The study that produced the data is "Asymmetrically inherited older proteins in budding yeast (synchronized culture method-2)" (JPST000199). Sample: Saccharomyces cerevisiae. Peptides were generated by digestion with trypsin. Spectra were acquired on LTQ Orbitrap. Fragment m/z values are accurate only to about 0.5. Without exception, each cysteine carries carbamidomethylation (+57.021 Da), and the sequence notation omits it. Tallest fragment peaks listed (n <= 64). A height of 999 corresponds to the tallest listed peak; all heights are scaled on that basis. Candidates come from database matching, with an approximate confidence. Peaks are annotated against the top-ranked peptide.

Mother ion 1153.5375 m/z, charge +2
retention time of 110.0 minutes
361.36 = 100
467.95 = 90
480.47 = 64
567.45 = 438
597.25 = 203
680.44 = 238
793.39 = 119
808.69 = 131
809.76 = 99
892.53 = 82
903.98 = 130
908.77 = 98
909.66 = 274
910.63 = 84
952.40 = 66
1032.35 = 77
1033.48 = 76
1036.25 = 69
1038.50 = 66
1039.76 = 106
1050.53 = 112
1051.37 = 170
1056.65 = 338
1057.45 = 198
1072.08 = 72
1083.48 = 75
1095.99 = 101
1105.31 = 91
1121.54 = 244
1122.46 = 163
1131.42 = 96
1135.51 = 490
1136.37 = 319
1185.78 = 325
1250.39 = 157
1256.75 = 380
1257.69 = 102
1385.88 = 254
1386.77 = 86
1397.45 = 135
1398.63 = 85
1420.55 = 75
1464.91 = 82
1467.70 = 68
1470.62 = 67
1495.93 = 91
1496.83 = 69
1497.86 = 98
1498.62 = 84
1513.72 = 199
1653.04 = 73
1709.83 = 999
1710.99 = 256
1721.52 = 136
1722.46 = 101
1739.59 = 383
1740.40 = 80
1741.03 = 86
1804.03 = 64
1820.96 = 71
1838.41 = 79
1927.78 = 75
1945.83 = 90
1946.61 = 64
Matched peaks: {"480.47": "y3", "567.45": "y4", "680.44": "y5", "808.69": "y6", "909.66": "y7", "1056.65": "y8", "1185.78": "y9", "1256.75": "y10", "1385.88": "y11", "1513.72": "y12", "1709.83": "y14", "597.25": "b4", "793.39": "b6", "1050.53": "b8", "1121.54": "b9", "1250.39": "b10", "1397.45": "b11", "1739.59": "b14", "892.53": "y7-NH3", "1038.50": "y8-H2O", "1039.76": "y8-NH3", "1495.93": "y12-H2O", "1820.96": "y15-H2O", "1032.35": "b8-H2O", "1470.62": "a12", "910.63": "y7 M+1", "1122.46": "b9 M+1", "1257.69": "y10 M+1", "1386.77": "y11 M+1", "1398.63": "b11 M+1", "1710.99": "y14 M+1", "1740.40": "b14 M+1"}
Peptide call: CCFEPVQEAEFTQISLWR(+6) [confident, 99%]
Chemical formula: C96[13C]6H150N26O31S2; Mass error: +0.1 ppm; Backbone bonds with an ion: 11 of 17; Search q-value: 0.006; Source protein: Chromatin structure-remodeling complex subunit RSC9 (RSC9, Q03124); Location: 401-418; Organism: Saccharomyces cerevisiae; Neutral mass: 2305.060 Da; Order not fixed by the main ion series: C1-E4, P5-V6, L16-R18